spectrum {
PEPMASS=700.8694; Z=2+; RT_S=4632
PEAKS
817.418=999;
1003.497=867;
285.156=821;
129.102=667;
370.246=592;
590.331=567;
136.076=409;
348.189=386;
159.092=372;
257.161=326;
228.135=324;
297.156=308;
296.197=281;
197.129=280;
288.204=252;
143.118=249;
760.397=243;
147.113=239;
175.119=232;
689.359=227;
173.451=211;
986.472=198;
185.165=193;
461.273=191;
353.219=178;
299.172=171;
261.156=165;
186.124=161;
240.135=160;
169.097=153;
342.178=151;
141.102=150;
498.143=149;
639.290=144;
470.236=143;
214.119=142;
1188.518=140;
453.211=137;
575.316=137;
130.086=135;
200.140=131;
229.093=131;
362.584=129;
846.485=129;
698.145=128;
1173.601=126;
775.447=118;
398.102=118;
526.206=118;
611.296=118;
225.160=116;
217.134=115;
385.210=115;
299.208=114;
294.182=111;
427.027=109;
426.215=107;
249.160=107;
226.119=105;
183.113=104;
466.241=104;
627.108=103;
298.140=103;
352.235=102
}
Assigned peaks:
- y1-H2O+, 129.10
- y1-NH3+, 130.09
- y1+, 147.11
- imm(W), 159.09
- a3+, 200.14
- int. GVG, 214.12
- b3+, 228.14
- a4+, 257.16
- y2+, 261.16
- b4+, 285.16
- int. NNL, 342.18
- y3+, 348.19
- y4+, 461.27
- y5+, 575.32
- y6+, 689.36
- y7+, 760.40
- y8+, 817.42
- y9-NH3+, 986.47
- y9+, 1003.50
- y11+, 1173.60
First choice: AGVGIWGANNLSNK
Confidence in the match: very strong
Monoisotopic mass: 1399.7208 Da; Mass error: +2.5 ppm; Source protein: Autotransporter beta-domain protein (HMPREF0397_1283, D5RDJ8); Position in protein: 1109-1122; Protein's organism: Fusobacterium nucleatum; Observed mass: 1399.724 Da; Residues the ladder does not order: A1-V3

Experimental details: The analysed material came from Fusobacterium nucleatum subsp. nucleatum ATCC 23726. Conditions of this sample: strain: ATCC 23726; material: cells; genome: NZ_CP028109.1. The proteins had been digested by trypsin. Setup: Orbitrap Fusion, HCD.